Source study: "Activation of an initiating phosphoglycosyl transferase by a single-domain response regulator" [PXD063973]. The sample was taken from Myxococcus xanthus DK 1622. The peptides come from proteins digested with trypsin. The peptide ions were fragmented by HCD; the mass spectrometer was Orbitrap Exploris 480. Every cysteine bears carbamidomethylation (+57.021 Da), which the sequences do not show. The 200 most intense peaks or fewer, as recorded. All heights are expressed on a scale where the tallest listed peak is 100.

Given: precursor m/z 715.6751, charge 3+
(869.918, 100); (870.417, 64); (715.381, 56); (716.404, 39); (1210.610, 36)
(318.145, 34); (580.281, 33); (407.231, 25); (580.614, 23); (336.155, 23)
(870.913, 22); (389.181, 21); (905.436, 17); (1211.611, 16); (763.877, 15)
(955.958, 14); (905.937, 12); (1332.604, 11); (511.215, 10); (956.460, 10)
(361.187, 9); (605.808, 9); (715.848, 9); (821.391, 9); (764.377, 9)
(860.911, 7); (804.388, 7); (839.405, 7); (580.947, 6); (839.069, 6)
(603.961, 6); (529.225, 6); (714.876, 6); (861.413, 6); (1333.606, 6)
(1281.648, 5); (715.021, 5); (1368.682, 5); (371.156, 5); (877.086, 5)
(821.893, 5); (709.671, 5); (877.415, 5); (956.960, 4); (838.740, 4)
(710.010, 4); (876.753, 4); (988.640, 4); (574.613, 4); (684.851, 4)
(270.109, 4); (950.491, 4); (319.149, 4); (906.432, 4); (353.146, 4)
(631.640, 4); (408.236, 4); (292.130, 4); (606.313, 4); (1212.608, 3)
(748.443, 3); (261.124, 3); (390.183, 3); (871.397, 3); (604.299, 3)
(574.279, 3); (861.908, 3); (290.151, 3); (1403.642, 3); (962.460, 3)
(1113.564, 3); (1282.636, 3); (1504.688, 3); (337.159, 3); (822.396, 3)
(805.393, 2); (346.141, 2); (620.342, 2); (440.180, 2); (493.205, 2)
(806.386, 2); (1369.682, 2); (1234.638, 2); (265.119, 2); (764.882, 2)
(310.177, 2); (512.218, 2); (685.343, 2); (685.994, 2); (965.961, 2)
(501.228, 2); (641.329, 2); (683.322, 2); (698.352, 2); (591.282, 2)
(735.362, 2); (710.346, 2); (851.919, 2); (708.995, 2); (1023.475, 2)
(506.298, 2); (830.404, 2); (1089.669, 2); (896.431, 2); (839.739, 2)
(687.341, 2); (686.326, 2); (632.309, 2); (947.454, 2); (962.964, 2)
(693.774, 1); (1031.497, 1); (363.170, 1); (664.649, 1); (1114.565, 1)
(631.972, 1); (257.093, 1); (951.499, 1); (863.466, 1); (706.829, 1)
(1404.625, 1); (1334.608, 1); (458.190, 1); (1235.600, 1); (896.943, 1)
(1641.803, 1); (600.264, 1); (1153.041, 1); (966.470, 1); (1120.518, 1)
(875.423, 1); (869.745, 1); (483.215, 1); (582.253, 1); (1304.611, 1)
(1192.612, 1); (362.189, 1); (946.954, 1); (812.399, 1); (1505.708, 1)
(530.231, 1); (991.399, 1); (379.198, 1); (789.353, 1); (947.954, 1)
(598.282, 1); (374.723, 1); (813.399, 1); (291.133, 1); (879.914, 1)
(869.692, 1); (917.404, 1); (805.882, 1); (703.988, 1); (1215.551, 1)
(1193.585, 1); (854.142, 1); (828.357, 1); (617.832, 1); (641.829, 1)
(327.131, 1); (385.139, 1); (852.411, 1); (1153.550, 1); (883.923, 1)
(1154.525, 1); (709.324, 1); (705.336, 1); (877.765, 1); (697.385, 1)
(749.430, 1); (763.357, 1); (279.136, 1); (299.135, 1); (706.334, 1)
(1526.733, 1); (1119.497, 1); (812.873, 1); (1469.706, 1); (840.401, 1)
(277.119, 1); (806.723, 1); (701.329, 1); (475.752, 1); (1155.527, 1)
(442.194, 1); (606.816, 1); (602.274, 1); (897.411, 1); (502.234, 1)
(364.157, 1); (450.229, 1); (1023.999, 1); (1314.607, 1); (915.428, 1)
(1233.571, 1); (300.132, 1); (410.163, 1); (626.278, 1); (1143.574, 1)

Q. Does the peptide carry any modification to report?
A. No modifications to list.

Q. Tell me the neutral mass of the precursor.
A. Mass (neutral) 2144.003 Da, computed as (m/z − 1.00728) × 3.

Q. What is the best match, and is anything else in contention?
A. AYTAPDGTSAPYSDKNVPYK 99%

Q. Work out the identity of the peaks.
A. 310.177 = y2 +YK; 407.231 = y3 +P; 506.298 = y4 +V; 620.342 = y5 +N; 748.443 = y6 +K; 374.723 = y6^2+; 863.466 = y7 +D; 950.491 = y8 +S; 475.752 = y8^2+; 1113.564 = y9 +Y; 1210.610 = y10 +P; 605.808 = y10^2+; 1281.648 = y11 +A; 641.329 = y11^2+; 1368.682 = y12 +S; 684.851 = y12^2+; 1469.706 = y13 +T; 735.362 = y13^2+; 1526.733 = y14 +G; 763.877 = y14^2+; 1641.803 = y15 +D; 821.391 = y15^2+; 869.918 = y16^2+ +P; 905.436 = y17^2+ +A; 603.961 = y17^3+; 955.958 = y18^2+ +T; 336.155 = b3 +AYT; 763.357 = b15^2+; 1192.612 = y10-H2O; 1193.585 = y10-NH3; 812.399 = y15-H2O^2+; 812.873 = y15-NH3^2+; 896.431 = y17-H2O^2+; 946.954 = y18-H2O^2+; 947.454 = y18-NH3^2+; 318.145 = b3-H2O; 389.181 = b4-H2O; 917.404 = b10-H2O; 709.671 = prec-H2O^3+; 261.124 = int. PY; 265.119 = int. YT; 270.109 = int. PDG; 371.156 = int. PDGT; 458.190 = int. PDGTS; 529.225 = int. PDGTSA; 591.282 = int. PYSDK; 319.149 = b3-H2O isotope; 337.159 = b3 isotope; 390.183 = b4-H2O isotope; 408.236 = y3 isotope; 530.231 = int. PDGTSA isotope; 604.299 = y17^3+ isotope; 606.313 = y10^2+ isotope; 606.816 = y10^2+ 2nd isotope; 641.829 = y11^2+ isotope; 710.010 = prec-H2O^3+ isotope; 710.346 = prec-H2O^3+ 2nd isotope; 764.377 = y14^2+ isotope; 764.882 = y14^2+ 2nd isotope; 821.893 = y15^2+ isotope; 822.396 = y15^2+ 2nd isotope; 870.417 = y16^2+ isotope; 870.913 = y16^2+ 2nd isotope; 905.937 = y17^2+ isotope; 906.432 = y17^2+ 2nd isotope; 947.954 = y18-NH3^2+ isotope; 951.499 = y8 isotope; 956.460 = y18^2+ isotope; 956.960 = y18^2+ 2nd isotope; 1114.565 = y9 isotope; 1211.611 = y10 isotope; 1212.608 = y10 2nd isotope; 1369.682 = y12 isotope